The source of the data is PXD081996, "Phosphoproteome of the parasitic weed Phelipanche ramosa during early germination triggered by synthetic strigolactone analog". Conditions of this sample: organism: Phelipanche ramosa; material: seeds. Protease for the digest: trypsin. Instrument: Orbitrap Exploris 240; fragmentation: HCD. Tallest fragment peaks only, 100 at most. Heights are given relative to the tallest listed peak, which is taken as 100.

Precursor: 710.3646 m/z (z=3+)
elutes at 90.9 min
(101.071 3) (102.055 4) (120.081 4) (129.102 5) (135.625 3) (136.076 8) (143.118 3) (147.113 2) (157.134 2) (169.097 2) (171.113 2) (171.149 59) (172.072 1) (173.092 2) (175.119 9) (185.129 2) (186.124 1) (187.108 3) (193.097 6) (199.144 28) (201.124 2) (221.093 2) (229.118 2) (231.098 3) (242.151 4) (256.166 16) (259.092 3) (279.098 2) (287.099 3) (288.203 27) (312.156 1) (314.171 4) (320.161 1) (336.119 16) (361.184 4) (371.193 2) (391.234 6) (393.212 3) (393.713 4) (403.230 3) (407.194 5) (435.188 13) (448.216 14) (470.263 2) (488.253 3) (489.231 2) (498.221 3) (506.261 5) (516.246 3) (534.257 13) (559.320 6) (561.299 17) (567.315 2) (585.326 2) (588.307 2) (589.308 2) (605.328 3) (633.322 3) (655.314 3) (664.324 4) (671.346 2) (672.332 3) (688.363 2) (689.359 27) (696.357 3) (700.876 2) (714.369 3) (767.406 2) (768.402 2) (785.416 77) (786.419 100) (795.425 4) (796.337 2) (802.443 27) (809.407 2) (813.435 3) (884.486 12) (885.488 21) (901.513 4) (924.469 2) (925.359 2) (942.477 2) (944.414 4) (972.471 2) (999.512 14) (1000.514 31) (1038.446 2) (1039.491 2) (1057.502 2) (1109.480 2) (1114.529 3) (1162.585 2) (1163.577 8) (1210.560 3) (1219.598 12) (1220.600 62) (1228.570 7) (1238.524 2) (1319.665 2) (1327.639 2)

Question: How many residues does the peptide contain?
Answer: 19 residues long.

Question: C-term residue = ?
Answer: R (arginine).

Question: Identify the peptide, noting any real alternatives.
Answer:
1) EEVKVEVEDGNVLQISGER: 99%

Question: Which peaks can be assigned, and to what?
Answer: 101.071 [imm Q], 102.055 [a1], 175.119 [y1], 231.098 [a2], 259.092 [b2], 287.099 [int(DGN)], 361.184 [y3], 393.212 [y7-NH3 2+], 448.216 [y4], 561.299 [y5], 567.315 [b5-H2O], 585.326 [b5], 655.314 [b12-H2O 2+], 664.324 [b12 2+], 671.346 [y6-H2O], 672.332 [y6-NH3], 689.359 [y6], 696.357 [b6-H2O], 714.369 [b6], 785.416 [y7-NH3], 795.425 [b7-H2O], 802.443 [y7], 813.435 [b7], 884.486 [y8-NH3], 901.513 [y8], 924.469 [b8-H2O], 942.477 [b8], 1000.514 [y18 2+], 1039.491 [b9-H2O], 1057.502 [b9], 1114.529 [b10], 1210.560 [b11-H2O], 1228.570 [b11], 1327.639 [b12]